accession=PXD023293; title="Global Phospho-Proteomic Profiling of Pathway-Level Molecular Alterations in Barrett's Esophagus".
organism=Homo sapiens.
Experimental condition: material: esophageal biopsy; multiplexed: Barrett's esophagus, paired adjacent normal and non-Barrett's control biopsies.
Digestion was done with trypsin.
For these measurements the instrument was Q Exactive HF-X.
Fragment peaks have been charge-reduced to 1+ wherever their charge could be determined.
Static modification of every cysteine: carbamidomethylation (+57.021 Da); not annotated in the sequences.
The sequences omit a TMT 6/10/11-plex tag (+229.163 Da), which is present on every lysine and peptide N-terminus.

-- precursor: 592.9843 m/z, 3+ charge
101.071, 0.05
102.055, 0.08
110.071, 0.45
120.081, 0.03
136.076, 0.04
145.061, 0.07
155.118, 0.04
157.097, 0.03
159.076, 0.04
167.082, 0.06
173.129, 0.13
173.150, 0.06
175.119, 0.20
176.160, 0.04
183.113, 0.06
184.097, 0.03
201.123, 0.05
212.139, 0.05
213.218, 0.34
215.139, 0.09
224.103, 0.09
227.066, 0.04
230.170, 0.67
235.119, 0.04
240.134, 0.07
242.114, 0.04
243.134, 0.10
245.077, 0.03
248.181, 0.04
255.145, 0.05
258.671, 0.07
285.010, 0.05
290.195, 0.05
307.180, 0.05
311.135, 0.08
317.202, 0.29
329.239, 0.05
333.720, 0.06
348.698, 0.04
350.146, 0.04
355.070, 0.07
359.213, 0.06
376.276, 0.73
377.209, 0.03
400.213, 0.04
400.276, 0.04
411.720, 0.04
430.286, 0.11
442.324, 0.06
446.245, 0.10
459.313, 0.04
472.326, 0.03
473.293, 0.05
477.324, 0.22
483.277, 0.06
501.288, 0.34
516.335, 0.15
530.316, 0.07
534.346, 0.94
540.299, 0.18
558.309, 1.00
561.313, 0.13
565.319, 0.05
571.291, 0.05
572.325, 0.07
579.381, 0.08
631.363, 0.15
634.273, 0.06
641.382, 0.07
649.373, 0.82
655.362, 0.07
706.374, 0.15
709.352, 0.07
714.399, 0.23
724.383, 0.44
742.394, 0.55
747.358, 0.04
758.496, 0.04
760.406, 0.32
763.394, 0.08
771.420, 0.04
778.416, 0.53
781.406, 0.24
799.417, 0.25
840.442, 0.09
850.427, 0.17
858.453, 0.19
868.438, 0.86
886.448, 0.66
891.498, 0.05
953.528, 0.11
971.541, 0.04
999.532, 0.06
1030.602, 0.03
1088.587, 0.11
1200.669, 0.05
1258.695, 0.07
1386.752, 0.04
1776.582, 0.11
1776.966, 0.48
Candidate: SPSGPSGSLEN(+0.98)GTK
How sure: 99%
Modifications: deamidation on N11
Chemical formula: C69[13C]8H127N17[15N]2O28
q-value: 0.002
Organism: Homo sapiens
Stretches of unproven order: P2-S3
Fragment assignments: y1 = 376.276, y2 = 477.324, y3 = 534.346, y4 = 649.373, y5 = 778.416, y6 = 891.498, b1 = 317.202, b3 = 501.288, b4 = 558.309, b5 = 655.362, b6 = 742.394, b7 = 799.417, b8 = 886.448, b9 = 999.532, y2-H2O = 459.313, y3-H2O = 516.335, y3-H2O++ = 258.671, y4-H2O = 631.363, y5-H2O = 760.406, b3-H2O = 483.277, b4-H2O = 540.299, b6-H2O = 724.383, b7-H2O = 781.406, b8-H2O = 868.438, a3 = 473.293, a4 = 530.316, a6 = 714.399, a7 = 771.420, a8 = 858.453, a9 = 971.541, SG internal = 145.061, GT internal = 159.076, SL-CO internal = 173.129, SL-H2O internal = 183.113, SL internal = 201.123, LE-CO internal = 215.139, PSG-H2O internal = 224.103, EN(+0.98)-H2O internal = 227.066, PSG internal = 242.114, LE internal = 243.134, EN(+0.98) internal = 245.077, Imm-E = 102.055, whole tag = 230.170